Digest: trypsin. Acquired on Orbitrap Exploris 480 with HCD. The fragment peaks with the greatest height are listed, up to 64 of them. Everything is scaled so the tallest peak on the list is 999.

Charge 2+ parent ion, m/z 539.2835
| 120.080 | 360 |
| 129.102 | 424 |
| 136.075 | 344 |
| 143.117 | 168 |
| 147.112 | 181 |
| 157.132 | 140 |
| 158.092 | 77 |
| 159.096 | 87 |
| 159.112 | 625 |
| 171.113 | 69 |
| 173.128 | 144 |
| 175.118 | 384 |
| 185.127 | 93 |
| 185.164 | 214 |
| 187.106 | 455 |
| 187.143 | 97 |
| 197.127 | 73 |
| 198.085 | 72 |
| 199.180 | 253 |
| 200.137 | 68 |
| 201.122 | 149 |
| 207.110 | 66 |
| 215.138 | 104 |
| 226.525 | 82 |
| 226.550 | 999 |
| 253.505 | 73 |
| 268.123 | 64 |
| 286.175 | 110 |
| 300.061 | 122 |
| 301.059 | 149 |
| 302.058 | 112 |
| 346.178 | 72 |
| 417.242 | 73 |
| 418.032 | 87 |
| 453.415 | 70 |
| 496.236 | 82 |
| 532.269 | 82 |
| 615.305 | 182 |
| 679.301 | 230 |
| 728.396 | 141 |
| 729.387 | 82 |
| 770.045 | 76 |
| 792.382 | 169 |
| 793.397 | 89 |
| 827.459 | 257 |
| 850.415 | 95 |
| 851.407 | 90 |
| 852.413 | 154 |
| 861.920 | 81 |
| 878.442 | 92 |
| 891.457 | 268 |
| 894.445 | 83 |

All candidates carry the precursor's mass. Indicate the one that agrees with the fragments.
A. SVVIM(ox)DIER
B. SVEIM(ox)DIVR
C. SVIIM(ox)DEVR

Option A, SVVIM(ox)DIER.

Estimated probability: 0.99
Annotation: 159.112 is a2 | 187.106 is b2 | 175.118 is y1 | 891.457 is y7 | 827.459 is y7-CH4SO | 679.301 is y5 | 615.305 is y5-CH4SO | 792.382 is y6 | 286.175 is b3 | 532.269 is y4 | 158.092 is y1-NH3 | 417.242 is y3